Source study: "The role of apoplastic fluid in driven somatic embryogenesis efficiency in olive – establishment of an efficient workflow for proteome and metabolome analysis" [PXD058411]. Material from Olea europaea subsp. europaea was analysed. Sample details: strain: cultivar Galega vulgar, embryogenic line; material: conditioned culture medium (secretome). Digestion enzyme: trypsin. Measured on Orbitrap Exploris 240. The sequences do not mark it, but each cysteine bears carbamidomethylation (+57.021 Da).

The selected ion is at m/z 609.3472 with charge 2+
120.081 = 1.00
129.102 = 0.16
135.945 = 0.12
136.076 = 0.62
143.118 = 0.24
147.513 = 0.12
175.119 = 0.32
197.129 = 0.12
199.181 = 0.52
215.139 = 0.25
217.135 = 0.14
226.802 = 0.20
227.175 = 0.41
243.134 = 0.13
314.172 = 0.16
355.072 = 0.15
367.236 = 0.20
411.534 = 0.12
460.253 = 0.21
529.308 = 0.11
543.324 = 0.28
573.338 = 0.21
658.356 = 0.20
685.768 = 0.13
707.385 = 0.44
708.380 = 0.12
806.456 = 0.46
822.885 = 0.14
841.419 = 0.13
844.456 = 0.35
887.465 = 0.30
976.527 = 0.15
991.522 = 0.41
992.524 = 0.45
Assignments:
F immonium	120.081
y1	175.119
a2	199.181
b2	227.175
y5	543.324
y6	658.356
y8	844.456
y9	991.522
y9 iso1	992.524
Peptide candidates: {"IIFSVDGTPIR": 0.99}
Theoretical neutral mass: 1216.6816 Da; Error: -1.4 ppm; Intensity explained: 43%; Backbone bonds with an ion: 5 of 10; Measured neutral mass: 1216.680 Da; Order not fixed by the main ion series: S4-V5, G7-I10